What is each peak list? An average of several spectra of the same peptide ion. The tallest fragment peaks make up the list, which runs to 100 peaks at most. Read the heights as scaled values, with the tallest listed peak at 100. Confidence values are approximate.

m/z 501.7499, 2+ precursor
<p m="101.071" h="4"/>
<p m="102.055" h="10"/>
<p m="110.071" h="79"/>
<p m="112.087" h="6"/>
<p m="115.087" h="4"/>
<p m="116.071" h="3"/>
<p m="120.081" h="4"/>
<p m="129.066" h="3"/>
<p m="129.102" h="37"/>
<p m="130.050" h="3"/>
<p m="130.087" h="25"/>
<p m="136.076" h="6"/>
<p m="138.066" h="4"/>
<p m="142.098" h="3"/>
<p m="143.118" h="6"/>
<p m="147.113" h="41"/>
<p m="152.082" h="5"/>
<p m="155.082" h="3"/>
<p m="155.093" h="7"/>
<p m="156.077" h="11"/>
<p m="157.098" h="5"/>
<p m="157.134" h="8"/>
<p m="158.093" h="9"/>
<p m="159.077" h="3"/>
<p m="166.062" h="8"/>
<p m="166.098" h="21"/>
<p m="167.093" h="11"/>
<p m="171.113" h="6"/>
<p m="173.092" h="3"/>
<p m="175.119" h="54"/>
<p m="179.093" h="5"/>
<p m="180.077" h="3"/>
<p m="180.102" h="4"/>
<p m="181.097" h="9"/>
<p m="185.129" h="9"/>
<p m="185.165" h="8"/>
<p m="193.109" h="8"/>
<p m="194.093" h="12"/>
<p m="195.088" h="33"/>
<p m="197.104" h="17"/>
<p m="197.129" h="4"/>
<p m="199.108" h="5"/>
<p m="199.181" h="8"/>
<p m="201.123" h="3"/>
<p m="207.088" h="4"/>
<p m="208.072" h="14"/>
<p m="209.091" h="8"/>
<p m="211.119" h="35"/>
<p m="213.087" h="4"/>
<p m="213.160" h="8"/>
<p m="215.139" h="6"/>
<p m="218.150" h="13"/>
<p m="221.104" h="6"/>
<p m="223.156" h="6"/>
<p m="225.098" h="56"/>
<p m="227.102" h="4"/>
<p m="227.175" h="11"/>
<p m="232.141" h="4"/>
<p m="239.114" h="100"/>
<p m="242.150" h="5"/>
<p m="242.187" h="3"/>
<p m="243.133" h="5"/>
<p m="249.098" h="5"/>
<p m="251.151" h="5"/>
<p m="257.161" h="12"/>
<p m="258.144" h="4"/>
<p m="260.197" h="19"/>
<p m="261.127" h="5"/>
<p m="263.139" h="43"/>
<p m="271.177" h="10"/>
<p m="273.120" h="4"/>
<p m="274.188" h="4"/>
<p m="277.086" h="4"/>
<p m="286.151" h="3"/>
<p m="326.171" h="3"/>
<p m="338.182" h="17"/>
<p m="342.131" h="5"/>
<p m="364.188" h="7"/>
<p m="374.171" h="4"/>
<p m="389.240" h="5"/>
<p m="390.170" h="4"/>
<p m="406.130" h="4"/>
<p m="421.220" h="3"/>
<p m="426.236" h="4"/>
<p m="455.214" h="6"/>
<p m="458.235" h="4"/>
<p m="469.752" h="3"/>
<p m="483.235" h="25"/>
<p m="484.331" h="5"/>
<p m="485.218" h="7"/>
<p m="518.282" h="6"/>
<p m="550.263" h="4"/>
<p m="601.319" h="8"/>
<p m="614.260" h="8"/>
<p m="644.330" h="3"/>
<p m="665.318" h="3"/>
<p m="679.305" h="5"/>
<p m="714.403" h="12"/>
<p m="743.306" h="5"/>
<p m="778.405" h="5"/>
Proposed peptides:
#1 SHLM[Oxidation]EELK 99%
Modifications: oxidation on M4 | Explained intensity: 36% | Cleavages seen: 7 of 7 | Source protein: Signal recognition particle receptor FtsY (ftsY, P10121) | Protein positions: 391-398 | Species: Escherichia coli | Order taken from the database: none
Identified fragments:
  147.113 y1 +K
  260.197 y2 +L
  389.240 y3 +E
  518.282 y4 +E
  665.318 y5 +M[Oxidation]
  778.405 y6 +L
  458.235 y7++ +H
  225.098 b2 +SH
  338.182 b3 +L
  485.218 b4 +M[Oxidation]
  614.260 b5 +E
  743.306 b6 +E
  129.102 y1-H2O
  130.087 y1-NH3
  242.187 y2-H2O
  601.319 y5-CH4SO
  714.403 y6-CH4SO
  426.236 y7-CH4SO++
  207.088 b2-H2O
  421.220 b4-CH4SO
  550.263 b5-CH4SO
  679.305 b6-CH4SO
  197.104 a2
  469.752 p-CH4SO++
  390.170 int LM[Oxidation]E
  406.130 int M[Oxidation]EE
  102.055 imm. E
  110.071 imm. H

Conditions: The sample derives from Escherichia coli. Fragmentation technique: HCD.